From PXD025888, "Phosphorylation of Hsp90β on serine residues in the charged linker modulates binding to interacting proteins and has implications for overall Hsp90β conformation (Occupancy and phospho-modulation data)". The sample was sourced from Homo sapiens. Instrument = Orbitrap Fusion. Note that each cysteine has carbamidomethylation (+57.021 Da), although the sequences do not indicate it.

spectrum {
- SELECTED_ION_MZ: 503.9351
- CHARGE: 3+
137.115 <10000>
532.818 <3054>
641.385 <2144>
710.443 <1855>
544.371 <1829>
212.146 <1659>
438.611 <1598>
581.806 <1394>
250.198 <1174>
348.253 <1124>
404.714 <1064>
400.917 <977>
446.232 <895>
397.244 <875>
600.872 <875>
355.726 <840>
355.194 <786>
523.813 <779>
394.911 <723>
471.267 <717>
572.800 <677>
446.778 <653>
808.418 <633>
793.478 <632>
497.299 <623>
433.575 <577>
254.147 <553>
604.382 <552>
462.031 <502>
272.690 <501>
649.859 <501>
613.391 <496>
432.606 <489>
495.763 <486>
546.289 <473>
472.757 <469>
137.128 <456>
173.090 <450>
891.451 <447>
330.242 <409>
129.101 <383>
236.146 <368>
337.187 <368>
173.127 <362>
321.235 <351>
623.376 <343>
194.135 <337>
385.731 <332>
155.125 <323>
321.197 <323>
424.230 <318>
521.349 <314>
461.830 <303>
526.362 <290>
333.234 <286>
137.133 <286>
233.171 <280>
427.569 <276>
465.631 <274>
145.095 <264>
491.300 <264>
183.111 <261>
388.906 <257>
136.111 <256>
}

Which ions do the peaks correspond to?
137.115 -> y1-H2O; 155.125 -> y1; 194.135 -> y2-H2O; 212.146 -> y2; 233.171 -> b2-NH3; 250.198 -> b2; 272.690 -> y5(2+); 321.235 -> b3; 330.242 -> y3-H2O; 333.234 -> int PVK(+8.01); 348.253 -> y3; 355.726 -> y7-H3PO4(2+); 404.714 -> y7(2+); 446.232 -> y8-H3PO4(2+); 471.267 -> precursor-H3PO4(3+); 495.763 -> y9-H3PO4(2+); 521.349 -> b5; 544.371 -> y5; 546.289 -> y10-H3PO4(2+); 581.806 -> y11-H3PO4(2+); 604.382 -> b6-H3PO4; 613.391 -> y6-H3PO4; 649.859 -> y12-H3PO4(2+); 710.443 -> y7-H3PO4; 808.418 -> y7; 891.451 -> y8-H3PO4

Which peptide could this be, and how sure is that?
1. LK(+8.01)ATVT(+79.97)PS(+79.97)PVK(+8.01)GK(+8.01): 99%

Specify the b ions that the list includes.
b2, b3 and b5.

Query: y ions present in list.
y1, y2, y3, y5 and y7.

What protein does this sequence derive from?
Nuclear ubiquitous casein and cyclin-dependent kinase substrate 1 (NUCKS1, Q9H1E3), residues 174 to 186.